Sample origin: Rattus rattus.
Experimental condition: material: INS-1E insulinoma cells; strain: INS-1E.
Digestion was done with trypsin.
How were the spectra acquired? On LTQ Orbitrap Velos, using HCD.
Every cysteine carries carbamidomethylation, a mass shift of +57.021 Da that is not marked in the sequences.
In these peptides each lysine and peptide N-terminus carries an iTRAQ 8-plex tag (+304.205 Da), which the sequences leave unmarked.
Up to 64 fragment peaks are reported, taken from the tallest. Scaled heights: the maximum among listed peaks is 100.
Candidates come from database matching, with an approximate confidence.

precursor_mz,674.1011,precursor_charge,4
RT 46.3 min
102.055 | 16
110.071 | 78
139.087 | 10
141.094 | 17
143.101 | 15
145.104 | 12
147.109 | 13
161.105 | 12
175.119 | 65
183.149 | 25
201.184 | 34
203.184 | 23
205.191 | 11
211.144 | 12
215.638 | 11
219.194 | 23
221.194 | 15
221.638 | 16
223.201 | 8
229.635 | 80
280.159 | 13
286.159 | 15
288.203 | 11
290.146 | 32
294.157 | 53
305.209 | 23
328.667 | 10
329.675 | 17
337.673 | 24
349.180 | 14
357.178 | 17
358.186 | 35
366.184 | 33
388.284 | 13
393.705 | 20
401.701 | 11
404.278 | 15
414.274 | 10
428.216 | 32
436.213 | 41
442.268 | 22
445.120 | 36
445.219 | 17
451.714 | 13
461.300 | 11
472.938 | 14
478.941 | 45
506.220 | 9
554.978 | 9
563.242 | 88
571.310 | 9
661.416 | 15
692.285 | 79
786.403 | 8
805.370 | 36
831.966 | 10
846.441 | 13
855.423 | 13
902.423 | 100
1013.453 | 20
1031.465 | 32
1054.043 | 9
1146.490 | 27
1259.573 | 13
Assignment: unknown
Neutral mass: 2692.375 Da